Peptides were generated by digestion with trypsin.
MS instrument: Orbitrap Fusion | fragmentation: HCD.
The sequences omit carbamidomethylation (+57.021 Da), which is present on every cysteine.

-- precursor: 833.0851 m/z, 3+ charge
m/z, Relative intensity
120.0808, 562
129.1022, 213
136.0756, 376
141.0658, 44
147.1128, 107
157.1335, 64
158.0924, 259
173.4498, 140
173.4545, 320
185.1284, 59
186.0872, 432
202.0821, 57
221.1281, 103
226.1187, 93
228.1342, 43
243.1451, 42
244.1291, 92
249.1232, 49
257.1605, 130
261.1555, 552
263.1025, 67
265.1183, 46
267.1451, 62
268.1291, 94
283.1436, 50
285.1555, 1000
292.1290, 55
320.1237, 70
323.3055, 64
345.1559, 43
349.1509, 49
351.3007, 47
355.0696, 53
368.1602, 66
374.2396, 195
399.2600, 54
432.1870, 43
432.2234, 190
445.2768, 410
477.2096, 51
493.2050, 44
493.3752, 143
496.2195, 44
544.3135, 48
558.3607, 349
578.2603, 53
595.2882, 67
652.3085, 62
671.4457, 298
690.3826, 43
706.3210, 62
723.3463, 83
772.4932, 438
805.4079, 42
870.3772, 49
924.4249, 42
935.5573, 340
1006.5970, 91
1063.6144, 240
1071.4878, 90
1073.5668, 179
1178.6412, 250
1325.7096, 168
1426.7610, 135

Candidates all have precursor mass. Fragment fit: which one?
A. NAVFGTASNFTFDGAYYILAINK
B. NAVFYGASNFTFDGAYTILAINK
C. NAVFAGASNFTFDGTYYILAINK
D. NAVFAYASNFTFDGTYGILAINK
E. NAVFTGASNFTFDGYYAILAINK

Answer: B, NAVFYGASNFTFDGAYTILAINK.

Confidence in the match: 99%
Assigned peaks: {"imm. F": 120.0808, "y(1)-H2O": 129.1022, "imm. Y": 136.0756, "y(1)": 147.1128, "int LA-CO": 157.1335, "a(2)": 158.0924, "int LA": 185.1284, "b(2)": 186.0872, "int SN": 202.0821, "int FT-CO": 221.1281, "int IN": 228.1342, "y(2)-H2O": 243.1451, "y(2)-NH3": 244.1291, "int FT": 249.1232, "a(3)": 257.1605, "y(2)": 261.1555, "int FD": 263.1025, "int YT": 265.1183, "b(3)-H2O": 267.1451, "b(3)-NH3": 268.1291, "b(3)": 285.1555, "int YGA": 292.1290, "int FDG": 320.1237, "int SNF": 349.1509, "int FYG": 368.1602, "y(3)": 374.2396, "int TILA": 399.2600, "b(4)": 432.2234, "y(4)": 445.2768, "y(5)": 558.3607, "b(5)-NH3": 578.2603, "b(5)": 595.2882, "b(6)": 652.3085, "y(6)": 671.4457, "b(7)-NH3": 706.3210, "b(7)": 723.3463, "y(7)": 772.4932, "b(9)": 924.4249, "y(8)": 935.5573, "y(9)": 1006.5970, "y(10)": 1063.6144, "b(10)": 1071.4878, "y(11)": 1178.6412, "y(12)": 1325.7096, "y(13)": 1426.7610}